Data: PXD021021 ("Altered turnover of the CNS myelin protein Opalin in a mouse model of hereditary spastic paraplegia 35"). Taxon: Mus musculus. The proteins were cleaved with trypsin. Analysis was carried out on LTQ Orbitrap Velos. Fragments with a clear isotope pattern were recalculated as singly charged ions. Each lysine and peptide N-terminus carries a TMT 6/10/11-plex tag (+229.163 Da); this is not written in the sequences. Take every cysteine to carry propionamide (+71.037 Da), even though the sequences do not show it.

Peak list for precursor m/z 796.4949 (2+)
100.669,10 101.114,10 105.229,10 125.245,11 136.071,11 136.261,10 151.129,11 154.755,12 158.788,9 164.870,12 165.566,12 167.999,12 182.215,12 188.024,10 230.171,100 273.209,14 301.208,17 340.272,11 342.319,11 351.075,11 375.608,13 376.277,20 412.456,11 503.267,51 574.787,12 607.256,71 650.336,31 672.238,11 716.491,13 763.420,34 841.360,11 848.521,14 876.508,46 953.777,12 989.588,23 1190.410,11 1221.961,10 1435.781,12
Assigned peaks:
  376.28 y1 +K
  716.49 y4 +LLN
  301.21 b1 +A
  503.27 b3 +SD
  650.34 b4 +F
  763.42 b5 +L
  876.51 b6 +L
  989.59 b7 +L
  230.17 cleaved tag
Top candidate: ASDFLLLLNK
Match probability: 0.99
Other candidates: nothing close
Molecular formula: C69[13C]8H128N14[15N]2O19
Monoisotopic mass: 1590.9751 Da
Mass error: +0.1 ppm
Explained intensity: 46%
Cleavages seen: 7 of 9
Measured neutral mass: 1590.975 Da